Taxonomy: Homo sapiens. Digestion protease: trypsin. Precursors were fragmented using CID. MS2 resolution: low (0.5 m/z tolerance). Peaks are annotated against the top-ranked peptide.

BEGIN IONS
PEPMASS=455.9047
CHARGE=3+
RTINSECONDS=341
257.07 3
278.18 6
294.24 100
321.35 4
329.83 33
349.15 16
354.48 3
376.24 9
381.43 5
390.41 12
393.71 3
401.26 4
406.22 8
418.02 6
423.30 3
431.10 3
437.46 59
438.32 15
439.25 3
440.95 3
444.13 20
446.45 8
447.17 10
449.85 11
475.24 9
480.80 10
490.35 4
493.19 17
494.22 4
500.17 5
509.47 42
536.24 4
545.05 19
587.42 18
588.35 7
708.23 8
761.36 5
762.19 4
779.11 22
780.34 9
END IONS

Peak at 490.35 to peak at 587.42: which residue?
The match is proline (P): gap 97.07, residue mass 97.05.

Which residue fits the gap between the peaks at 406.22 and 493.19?
The residue matching the gap of 86.97 is serine (S), residue mass 87.03.

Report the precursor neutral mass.
That works out to 1364.692 Da: (m/z − 1.00728) × 3.

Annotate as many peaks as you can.
- 294.24: y3^2+
- 437.46: y6^2+
- 509.47: y8^2+
- 329.83: y4^2+
- 545.05: y9^2+
- 587.42: y3
- 493.19: b6
- 349.15: b4
- 390.41: b9^2+
- 449.85: precursor-H2O^3+
- 480.80: y7^2+
- 376.24: y1
- 475.24: b6-H2O
- 708.23: b8
- 406.22: b5
- 588.35: y3 13C
- 278.18: b3
- 761.36: b9-H2O
- 490.35: y2
- 494.22: b6 13C
- 393.71: y5^2+

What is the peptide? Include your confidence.
GGYAGSSQAPNK(tmt)
Reliability: almost certain, 99%

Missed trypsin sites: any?
There are none.

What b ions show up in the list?
b3, b4, b5, b6, b8 and b9.